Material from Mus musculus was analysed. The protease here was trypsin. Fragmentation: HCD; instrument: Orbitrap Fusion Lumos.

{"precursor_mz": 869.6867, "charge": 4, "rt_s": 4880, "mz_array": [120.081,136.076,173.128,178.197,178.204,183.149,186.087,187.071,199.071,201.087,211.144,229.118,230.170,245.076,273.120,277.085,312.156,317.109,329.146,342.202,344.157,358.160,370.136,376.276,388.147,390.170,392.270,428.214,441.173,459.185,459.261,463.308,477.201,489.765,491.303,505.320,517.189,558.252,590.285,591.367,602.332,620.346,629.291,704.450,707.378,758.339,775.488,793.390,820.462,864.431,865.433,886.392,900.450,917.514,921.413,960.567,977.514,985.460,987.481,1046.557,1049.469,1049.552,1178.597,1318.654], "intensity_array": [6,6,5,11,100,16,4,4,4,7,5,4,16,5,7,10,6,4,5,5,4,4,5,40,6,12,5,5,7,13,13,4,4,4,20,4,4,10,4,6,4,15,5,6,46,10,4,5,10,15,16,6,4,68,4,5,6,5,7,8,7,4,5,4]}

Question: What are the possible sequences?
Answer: DSGGAAVAEQVLSIM[Oxidation]EIILDESNAEPLSEDK[TMT6plex]
Conf.: 0.99
Competing matches: none close

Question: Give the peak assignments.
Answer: 376.28 = y1 | 491.30 = y2 | 620.35 = y3 | 707.38 = y4 | 820.46 = y5 | 917.51 = y6 | 459.26 = y6^2 | 1046.56 = y7 | 317.11 = b4 | 388.15 = b5 | 459.19 = b6 | 558.25 = b7 | 629.29 = b8 | 758.34 = b9 | 886.39 = b10 | 985.46 = b11 | 602.33 = y3-H2O | 370.14 = b5-H2O | 441.17 = b6-H2O | 865.43 = p-NH3^4 | 183.15 = internal PL-CO | 186.09 = internal NA | 201.09 = internal AE | 211.14 = internal PL | 229.12 = internal LD | 245.08 = internal DE | 273.12 = internal SNA | 277.09 = internal M[Oxidation]E | 329.15 = internal AEQ | 342.20 = internal ILD | 358.16 = internal LDE | 390.17 = internal IM[Oxidation]E | 428.21 = internal VAEQ | 477.20 = internal SIM[Oxidation]E | 230.17 = whole tag

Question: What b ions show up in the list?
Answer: b4, b5, b6, b7, b8, b9, b10 and b11.